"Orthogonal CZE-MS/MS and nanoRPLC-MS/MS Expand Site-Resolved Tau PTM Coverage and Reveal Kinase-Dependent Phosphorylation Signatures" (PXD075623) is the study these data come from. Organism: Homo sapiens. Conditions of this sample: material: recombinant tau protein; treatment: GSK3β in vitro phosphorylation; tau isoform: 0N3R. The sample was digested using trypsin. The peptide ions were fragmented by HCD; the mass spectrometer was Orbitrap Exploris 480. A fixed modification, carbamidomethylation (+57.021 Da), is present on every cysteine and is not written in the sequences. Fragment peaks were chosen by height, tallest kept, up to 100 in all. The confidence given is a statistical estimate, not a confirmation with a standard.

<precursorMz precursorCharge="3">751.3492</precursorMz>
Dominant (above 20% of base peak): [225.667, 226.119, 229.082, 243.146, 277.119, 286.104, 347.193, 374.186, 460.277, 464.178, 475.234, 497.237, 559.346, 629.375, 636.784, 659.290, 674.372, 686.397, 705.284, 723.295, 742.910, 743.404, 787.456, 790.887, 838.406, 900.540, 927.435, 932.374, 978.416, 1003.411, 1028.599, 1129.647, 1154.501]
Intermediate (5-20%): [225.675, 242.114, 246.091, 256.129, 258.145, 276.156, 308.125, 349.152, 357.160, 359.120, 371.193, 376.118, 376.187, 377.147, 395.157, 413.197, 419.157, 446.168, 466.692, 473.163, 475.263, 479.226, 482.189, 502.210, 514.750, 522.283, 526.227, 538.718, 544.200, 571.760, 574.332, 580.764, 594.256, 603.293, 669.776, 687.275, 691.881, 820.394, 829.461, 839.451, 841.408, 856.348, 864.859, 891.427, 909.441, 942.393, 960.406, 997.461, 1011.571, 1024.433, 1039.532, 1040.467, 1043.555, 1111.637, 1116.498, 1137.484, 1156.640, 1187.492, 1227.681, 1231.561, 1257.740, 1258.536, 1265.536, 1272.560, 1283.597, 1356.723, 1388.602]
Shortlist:
- [+27.9949]-EAGIGDTPSLEDEAAGHVTQAR | tentative
Matched peaks: 475.263: y4; 574.332: y5; 839.451: y8; 1039.532: y10; 1283.597: y12; 790.887: y15 2+; 841.408: y16 2+; 927.435: y18 2+; 229.082: b2; 286.104: b3; 347.193: y6-H2O 2+